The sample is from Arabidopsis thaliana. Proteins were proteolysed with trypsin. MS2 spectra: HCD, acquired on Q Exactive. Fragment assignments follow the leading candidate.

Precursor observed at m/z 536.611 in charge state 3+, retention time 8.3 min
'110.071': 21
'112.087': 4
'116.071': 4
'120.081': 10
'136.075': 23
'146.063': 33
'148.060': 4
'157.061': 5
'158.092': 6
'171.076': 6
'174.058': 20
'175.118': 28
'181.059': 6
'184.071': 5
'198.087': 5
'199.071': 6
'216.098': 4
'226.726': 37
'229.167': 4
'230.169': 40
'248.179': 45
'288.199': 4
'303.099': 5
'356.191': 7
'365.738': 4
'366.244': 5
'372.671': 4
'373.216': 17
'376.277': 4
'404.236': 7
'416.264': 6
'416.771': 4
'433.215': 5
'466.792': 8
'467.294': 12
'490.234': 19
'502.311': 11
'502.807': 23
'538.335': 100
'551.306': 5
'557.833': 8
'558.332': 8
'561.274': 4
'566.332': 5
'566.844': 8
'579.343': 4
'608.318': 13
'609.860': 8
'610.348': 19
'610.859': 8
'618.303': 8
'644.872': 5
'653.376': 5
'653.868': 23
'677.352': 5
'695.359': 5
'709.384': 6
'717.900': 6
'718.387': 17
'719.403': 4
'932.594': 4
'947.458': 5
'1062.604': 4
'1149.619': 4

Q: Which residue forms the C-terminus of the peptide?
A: R = arginine.

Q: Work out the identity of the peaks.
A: 175.118 -> y1 +R | 373.216 -> y3 +PT | 365.738 -> y4++ +K[TMT6plex] | 416.264 -> y5++ +T | 932.594 -> y6 +T | 466.792 -> y6++ | 502.311 -> y7++ +A | 566.332 -> y8++ +Q | 609.860 -> y9++ +S | 653.376 -> y10++ +S | 717.900 -> y11++ +E | 174.058 -> b1 +[Acetyl]-M | 303.099 -> b2 +E | 618.303 -> b9++ | 158.092 -> y1-NH3 | 356.191 -> y3-NH3 | 557.833 -> y8-NH3++ | 644.872 -> y10-NH3++ | 709.384 -> y11-NH3++ | 146.063 -> a1 | 112.087 -> immonium R-NH3 | 230.169 -> intact tag | 416.771 -> y5++ isotope | 558.332 -> y8-NH3++ isotope

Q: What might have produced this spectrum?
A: [Acetyl]-MESSQATTK[TMT6plex]PTR (confidence 99%)

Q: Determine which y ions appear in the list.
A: y1, y3, y4, y5, y6, y7, y8, y9, y10 and y11.